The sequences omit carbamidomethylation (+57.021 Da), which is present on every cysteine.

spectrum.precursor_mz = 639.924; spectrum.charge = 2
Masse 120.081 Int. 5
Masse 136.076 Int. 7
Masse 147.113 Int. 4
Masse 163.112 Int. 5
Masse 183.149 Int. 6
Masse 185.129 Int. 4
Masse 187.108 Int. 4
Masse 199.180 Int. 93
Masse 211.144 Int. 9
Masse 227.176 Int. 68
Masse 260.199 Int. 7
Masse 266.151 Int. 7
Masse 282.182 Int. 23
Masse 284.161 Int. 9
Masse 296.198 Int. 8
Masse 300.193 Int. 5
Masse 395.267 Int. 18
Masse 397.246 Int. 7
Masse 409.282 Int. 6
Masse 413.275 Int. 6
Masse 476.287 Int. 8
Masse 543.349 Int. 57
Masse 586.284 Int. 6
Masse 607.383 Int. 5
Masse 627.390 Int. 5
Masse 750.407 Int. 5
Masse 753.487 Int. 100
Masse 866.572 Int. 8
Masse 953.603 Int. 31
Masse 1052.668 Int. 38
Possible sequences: {"LIVSLPLPSVLK": "confident"}
PTMs: none; Formula: C62H111N13O15; Backbone bonds with an ion: 7 of 11; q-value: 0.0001; From protein: Pyrophosphate--fructose 6-phosphate 1-phosphotransferase subunit beta (PFP-BETA, A0A3Q7I7K7); Protein positions: 23-34; Measured neutral mass: 1277.833 Da; Order not shown by the fragments: P6-L7, P8-V10
Matched peaks:
ion	m/z
y_1	147.11
int(LP-28)	183.15
int(VS)	187.11
a_2	199.18
int(LP)	211.14
b_2	227.18
y_2	260.20
int(PSV-18)	266.15
int(IVS-18)	282.18
int(PSV)	284.16
int(IVS)	300.19
b_4-18	395.27
int(VSLP)	397.25
b_4	413.28
y_5	543.35
int(PLPSVL)	607.38
y_7	753.49
y_8	866.57
y_9	953.60
y_10	1052.67

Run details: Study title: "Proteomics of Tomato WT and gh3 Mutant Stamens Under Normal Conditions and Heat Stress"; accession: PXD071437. In terms of species, the sample is from Solanum lycopersicum. Sample conditions: strain: Micro-Tom; material: stamens from 10 mm floral buds. Digestion: trypsin. These spectra were measured on Q Exactive.